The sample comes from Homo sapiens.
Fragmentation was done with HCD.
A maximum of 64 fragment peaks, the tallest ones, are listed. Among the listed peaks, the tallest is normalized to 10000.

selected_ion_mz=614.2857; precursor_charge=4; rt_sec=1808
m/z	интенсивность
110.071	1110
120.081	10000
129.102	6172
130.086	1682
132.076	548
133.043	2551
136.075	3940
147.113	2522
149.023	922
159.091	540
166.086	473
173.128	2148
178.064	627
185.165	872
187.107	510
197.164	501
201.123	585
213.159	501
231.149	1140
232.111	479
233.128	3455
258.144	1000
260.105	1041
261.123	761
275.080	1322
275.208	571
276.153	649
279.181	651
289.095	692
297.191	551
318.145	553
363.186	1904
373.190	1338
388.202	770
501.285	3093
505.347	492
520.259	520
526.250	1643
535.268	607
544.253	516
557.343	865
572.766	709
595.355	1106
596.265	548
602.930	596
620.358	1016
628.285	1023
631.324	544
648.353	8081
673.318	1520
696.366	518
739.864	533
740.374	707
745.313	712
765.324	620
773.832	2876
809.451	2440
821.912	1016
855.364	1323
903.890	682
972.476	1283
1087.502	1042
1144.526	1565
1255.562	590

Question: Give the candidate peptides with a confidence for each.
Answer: KC(cam)VLFPYGGC(cam)QGN(deam)GNKFYSEK
Match confidence: 0.99

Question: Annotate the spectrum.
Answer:
  147.113 y1 +K
  276.153 y2 +E
  363.186 y3 +S
  526.250 y4 +Y
  673.318 y5 +F
  972.476 y8 +GNK
  1087.502 y9 +N(deam)
  544.253 y9++
  1144.526 y10 +G
  572.766 y10++
  773.832 y14++
  855.364 y15++ +Y
  903.890 y16++ +P
  602.930 y16+++
  388.202 b3 +KC(cam)V
  501.285 b4 +L
  648.353 b5 +F
  129.102 y1-H2O
  130.086 y1-NH3
  258.144 y2-H2O
  1255.562 y11-NH3
  628.285 y11-NH3++
  765.324 y14-NH3++
  631.324 b5-NH3
  620.358 a5
  185.165 VL-CO internal
  213.159 VL internal
  232.111 C(cam)V-CO internal
  233.128 PY-CO internal
  260.105 C(cam)V internal
  261.123 PY internal
  275.080 GGC(cam) internal
  289.095 C(cam)Q internal
  318.145 PYG internal
  373.190 C(cam)VL internal
  520.259 C(cam)VLF internal
  120.081 imm. F
  133.043 imm. C(cam)
  136.075 imm. Y

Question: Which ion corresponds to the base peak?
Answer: The ion imm. F gives the peak at m/z 120.081; it corresponds to the immonium ion of phenylalanine.

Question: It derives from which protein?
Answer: Protein AMBP (AMBP, P02760), residues 311 to 331.

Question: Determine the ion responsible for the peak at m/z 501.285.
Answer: mz=501.285; ion=b4; description=the first 4 residues (KCVL), charge 1+

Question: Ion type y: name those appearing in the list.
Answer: y1, y2, y3, y4, y5, y8, y9, y10, y14, y15 and y16.